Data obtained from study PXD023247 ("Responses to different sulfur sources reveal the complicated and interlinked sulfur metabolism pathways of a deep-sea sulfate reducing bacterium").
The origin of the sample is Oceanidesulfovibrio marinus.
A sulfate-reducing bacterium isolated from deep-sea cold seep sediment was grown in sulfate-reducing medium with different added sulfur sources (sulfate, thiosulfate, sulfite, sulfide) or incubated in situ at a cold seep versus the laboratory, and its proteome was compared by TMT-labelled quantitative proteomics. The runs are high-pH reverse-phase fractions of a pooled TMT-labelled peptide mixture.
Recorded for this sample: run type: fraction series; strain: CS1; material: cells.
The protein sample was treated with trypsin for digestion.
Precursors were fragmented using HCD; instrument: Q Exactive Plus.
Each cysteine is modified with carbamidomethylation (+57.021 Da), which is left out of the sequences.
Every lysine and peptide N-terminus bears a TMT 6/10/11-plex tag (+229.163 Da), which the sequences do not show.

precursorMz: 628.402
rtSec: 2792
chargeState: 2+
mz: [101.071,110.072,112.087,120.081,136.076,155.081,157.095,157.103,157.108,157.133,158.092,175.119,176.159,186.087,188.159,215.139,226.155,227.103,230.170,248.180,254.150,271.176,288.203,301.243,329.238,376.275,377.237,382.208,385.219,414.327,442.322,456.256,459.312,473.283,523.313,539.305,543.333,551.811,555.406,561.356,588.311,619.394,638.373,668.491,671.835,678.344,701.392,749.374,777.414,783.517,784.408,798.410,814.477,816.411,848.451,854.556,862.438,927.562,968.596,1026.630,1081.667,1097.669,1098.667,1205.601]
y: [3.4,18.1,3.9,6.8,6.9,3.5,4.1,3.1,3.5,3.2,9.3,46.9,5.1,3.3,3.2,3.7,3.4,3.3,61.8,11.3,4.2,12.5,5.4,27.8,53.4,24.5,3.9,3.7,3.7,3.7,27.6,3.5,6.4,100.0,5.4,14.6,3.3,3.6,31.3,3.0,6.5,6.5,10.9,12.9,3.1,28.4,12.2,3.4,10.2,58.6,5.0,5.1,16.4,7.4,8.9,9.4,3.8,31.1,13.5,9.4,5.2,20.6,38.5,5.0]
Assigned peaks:
ion	m/z
imm R-NH3	112.09
y1-H2O	157.11
y1-NH3	158.09
y1	175.12
internal AN	186.09
whole tag	230.17
y2-NH3	271.18
y2	288.20
a1	301.24
b1	329.24
y3-NH3	385.22
a2	414.33
b2	442.32
y4-NH3	456.26
y4	473.28
b3	555.41
y5	588.31
parent-H2O^2+	619.39
b4	668.49
y6	701.39
b5	783.52
y7	814.48
b6	854.56
y8	927.56
b7	968.60
Possible identities: {"VLLIDANLR": "high, 99%"}
Formula: C54[13C]4H103N14[15N]O15; Share of listed intensity explained: 64%; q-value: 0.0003